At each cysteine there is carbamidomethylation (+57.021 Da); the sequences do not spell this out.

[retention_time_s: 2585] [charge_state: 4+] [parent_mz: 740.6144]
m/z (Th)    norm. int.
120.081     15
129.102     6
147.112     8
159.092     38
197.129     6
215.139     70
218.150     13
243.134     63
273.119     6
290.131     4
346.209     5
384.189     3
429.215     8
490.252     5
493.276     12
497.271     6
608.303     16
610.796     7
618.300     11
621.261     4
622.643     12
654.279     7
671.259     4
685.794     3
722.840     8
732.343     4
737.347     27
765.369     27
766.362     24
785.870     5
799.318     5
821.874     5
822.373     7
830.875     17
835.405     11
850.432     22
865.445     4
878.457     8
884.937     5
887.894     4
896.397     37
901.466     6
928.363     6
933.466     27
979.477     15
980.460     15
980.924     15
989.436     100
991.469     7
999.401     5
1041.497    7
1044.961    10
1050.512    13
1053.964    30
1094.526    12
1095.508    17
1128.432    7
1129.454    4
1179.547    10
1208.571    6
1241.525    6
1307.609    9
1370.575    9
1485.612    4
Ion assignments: y(1) at 147.112; y(2) at 218.150; y(14)^2+ at 785.870; y(15)^2+ at 835.405; y(16)^2+ at 884.937; y(17)^2+ at 933.466; y(17)^3+ at 622.643; y(19)^2+ at 1041.497; b(5) at 618.300; b(6) at 765.369; b(7) at 878.457; b(8)^2+ at 490.252; b(9) at 1094.526; y(1)-H2O at 129.102; y(17)-CH4SO^2+ at 901.466; immonium F at 120.081
Possible sequences:
1. RFEQGFITDPVVM[Oxidation]SPHHTVGDVFEAK - strong
Modified residues: oxidation on M13 | Molecular formula: C133H199N35O40S | Theoretical neutral mass: 2958.4334 Da | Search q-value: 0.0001 | Neutral mass: 2958.428 Da | Residues the ladder does not order: R1-G5, M13-E24
Likely interfering peptide: IEWMESHQEAELEDFQAK, 3+, precursor 740.67. Ions: b(2) at 243.134; y(3) at 346.209; b(3) at 429.215; y(4) at 493.276; y(5) at 608.303; y(6) at 737.347; y(7) at 850.432; y(8) at 979.477; y(9) at 1050.512; y(10) at 1179.547; b(10) at 1241.525; y(11) at 1307.609; b(11) at 1370.575

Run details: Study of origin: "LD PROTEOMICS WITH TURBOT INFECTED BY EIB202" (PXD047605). The sample was taken from Scophthalmus maximus. Sample details: material: liver lipid droplets; time: 48 hours post-injection; treatment: PBS injection (control). The protease used was trypsin. How were the spectra acquired? On Q Exactive HF, using HCD.